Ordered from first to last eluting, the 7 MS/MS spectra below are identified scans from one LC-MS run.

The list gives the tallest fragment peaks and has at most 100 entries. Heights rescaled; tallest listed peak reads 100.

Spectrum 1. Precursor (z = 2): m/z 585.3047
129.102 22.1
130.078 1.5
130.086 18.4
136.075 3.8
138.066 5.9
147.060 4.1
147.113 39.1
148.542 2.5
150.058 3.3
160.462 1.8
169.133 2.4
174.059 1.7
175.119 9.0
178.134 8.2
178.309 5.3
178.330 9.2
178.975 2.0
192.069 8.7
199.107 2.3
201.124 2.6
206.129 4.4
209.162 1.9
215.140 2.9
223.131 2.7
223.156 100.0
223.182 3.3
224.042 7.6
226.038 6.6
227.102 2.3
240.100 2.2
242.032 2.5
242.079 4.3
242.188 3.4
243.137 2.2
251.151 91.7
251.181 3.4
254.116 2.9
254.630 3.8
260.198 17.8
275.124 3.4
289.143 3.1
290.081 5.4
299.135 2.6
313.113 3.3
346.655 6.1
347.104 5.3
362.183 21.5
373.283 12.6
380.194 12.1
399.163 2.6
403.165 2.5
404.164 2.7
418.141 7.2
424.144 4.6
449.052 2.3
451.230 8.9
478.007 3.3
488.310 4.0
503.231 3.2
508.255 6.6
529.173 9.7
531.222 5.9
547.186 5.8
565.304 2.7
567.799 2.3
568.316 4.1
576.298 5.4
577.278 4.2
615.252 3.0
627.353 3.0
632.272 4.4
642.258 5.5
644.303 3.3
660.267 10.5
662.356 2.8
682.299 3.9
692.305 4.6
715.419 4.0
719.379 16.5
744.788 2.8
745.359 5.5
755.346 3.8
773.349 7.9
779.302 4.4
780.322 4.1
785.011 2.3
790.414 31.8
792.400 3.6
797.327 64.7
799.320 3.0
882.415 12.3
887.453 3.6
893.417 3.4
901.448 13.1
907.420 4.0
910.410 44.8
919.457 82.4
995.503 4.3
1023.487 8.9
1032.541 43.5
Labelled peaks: y1 (147.113), y2 (260.198), y3 (373.283), y4 (488.310), y5 (662.356), y6 (719.379), y7 (790.414), y8 (919.457), y9 (1032.541), b2 (251.151), b3 (380.194), b4 (451.230), b5 (508.255), b5^2 (254.630), b6 (682.299), b7 (797.327), b7^2 (399.163), b8 (910.410), b9 (1023.487), y1-H2O (129.102), y1-NH3 (130.086), y2-H2O (242.188), y8-H2O (901.448), b3-H2O (362.183), a2 (223.156), a8 (882.415), a9 (995.503), prec-H2O^2 (576.298), LE-CO internal (215.140), LE internal (243.137), C[Propionamide]D internal (290.081), GC[Propionamide]D internal (347.104), C[Propionamide]DL internal (403.165), AGC[Propionamide]D internal (418.141)
Proposed peptide: HLEAGC[Propionamide]DLLK, 99%
Mods: propionamide on C6
Calculated monoisotopic mass: 1168.5910 Da
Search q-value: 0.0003

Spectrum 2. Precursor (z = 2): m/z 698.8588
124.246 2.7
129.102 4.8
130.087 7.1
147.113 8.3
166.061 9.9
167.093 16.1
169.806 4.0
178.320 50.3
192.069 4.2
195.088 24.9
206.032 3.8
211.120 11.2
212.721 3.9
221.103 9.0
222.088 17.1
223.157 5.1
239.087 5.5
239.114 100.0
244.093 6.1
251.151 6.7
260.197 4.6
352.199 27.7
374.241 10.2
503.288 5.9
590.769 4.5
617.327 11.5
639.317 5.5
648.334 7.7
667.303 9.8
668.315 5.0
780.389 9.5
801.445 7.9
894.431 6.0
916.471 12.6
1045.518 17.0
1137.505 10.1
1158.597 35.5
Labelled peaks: y1 (147.113), y2 (260.197), y3 (374.241), y4 (503.288), y5 (617.327), y7 (801.445), y8 (916.471), y9 (1045.518), y10 (1158.597), y11^2 (648.334), b2 (239.114), b3 (352.199), b6 (667.303), b7 (780.389), b8 (894.431), b10 (1137.505), y1-H2O (129.102), y1-NH3 (130.087), b2-H2O (221.103), a2 (211.120), HL-CO internal (223.157), NE internal (244.093), HL internal (251.151)
Proposed peptide: THLEDALNENIK, 99%
Mods: none
Calculated monoisotopic mass: 1395.6994 Da
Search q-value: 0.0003

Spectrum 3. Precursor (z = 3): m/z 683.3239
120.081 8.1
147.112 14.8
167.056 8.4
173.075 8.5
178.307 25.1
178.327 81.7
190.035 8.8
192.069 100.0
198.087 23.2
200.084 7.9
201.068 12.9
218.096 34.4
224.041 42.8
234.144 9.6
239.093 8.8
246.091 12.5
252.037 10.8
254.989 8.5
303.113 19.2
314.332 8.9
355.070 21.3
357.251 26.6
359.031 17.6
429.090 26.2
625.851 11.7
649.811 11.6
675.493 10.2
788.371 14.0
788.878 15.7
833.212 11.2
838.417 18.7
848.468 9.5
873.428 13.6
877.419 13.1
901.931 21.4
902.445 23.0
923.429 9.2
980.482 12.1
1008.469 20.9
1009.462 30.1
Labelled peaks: y1 (147.112), y2 (234.144), y8 (848.468), y13^2 (788.371), y15^2 (873.428), y16^2 (901.931), b2 (246.091), b3 (303.113), a2 (218.096), immonium F (120.081), y13^2 iso1 (788.878)
Proposed peptide: AC[Propionamide]GAVDYFC[Propionamide]QHGHGLISK, 90%
Mods: propionamide on C2 and propionamide on C9
Calculated monoisotopic mass: 2046.9404 Da
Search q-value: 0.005

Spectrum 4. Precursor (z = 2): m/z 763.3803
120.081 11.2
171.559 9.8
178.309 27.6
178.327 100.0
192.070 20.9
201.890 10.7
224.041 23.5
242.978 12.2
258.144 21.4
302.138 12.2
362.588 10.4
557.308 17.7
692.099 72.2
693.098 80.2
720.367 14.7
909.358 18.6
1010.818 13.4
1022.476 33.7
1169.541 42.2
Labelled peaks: y5 (557.308), y6 (720.367), y8 (1022.476), y9 (1169.541), b3 (258.144), immonium F (120.081)
Proposed peptide: TGVVFC[Propionamide]QYPEGVR, 90%
Mods: propionamide on C6
Calculated monoisotopic mass: 1524.7395 Da
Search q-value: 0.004

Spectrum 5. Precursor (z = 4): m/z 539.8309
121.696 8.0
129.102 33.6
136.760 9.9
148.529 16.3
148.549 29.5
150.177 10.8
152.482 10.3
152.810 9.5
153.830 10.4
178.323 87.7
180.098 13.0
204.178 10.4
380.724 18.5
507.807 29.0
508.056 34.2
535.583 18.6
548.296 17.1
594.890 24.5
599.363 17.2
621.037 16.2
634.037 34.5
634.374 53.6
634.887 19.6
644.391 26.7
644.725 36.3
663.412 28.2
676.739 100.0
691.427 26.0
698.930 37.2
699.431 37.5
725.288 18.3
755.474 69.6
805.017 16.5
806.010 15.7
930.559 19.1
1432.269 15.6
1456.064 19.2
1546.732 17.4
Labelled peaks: y10^2 (594.890), y11^2 (663.412), y12^2 (698.930), y13^2 (755.474), y14^2 (805.017), y17^2 (930.559), y18^3 (644.391), y19^3 (676.739), y19^4 (507.807), b6 (548.296), b8^2 (380.724), y1-H2O (129.102), y19^4 iso1 (508.056), y18^3 iso1 (644.725), y12^2 iso1 (699.431)
Proposed peptide: KPAGGHVLAHAATIRLLFRK, 90%
Mods: none
Calculated monoisotopic mass: 2155.2854 Da
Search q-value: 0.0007

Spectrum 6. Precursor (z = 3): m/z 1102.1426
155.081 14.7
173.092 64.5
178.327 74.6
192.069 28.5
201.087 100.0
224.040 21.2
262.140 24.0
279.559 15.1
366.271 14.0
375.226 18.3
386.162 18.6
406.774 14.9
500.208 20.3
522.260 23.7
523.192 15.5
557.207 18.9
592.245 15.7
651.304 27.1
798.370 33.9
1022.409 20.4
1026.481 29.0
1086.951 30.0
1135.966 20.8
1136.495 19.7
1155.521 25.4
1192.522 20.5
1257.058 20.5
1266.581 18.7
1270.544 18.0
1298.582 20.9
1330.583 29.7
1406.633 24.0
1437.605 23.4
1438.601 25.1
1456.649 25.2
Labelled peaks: y2 (262.140), y3 (375.226), y4 (522.260), y5 (651.304), y6 (798.370), y8 (1026.481), y9 (1155.521), y10 (1270.544), y18^2 (1135.966), y19^2 (1192.522), y23^2 (1437.605), b2 (201.087), b5-H2O (500.208), a2 (173.092)
Proposed peptide: AEETSQM[Oxidation]QLVEREENDEDEDLFEM[Oxidation]IDK, 90%
Mods: oxidation on M7 and oxidation on M24
Calculated monoisotopic mass: 3303.3919 Da
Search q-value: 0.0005

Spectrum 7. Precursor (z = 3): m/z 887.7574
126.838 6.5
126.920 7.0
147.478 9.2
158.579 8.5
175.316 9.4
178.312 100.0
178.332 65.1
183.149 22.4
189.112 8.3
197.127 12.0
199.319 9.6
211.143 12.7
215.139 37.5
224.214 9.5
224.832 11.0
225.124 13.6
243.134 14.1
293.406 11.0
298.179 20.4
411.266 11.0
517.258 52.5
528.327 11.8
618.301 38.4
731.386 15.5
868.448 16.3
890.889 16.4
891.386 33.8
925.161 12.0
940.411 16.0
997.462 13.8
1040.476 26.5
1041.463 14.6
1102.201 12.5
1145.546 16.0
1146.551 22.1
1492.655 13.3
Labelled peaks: y4 (517.258), y5 (618.301), y6 (731.386), y7 (868.448), y12 (1492.655), y14^2 (890.889), y15^2 (940.411), y17^2 (1040.476), y19^2 (1145.546), b2 (243.134), b2-H2O (225.124), a2 (215.139), PLS internal (298.179), y14^2 iso1 (891.386)
Proposed peptide: ELEPLSLVNC[Propionamide]SSEFC[Propionamide]HITPAC[Propionamide]R, 90%
Mods: propionamide on C10, propionamide on C15 and propionamide on C21
Calculated monoisotopic mass: 2660.2397 Da
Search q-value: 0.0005

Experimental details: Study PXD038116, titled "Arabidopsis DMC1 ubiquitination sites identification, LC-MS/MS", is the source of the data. The study asks how the meiotic recombinase DMC1 of Arabidopsis is ubiquitinated and degraded. Recombinant DMC1 expressed in and purified from E. coli was ubiquitinated in vitro and analysed by LC-MS/MS to map ubiquitinated lysines. Digested with trypsin. Note that the instrument was Orbitrap Fusion Lumos.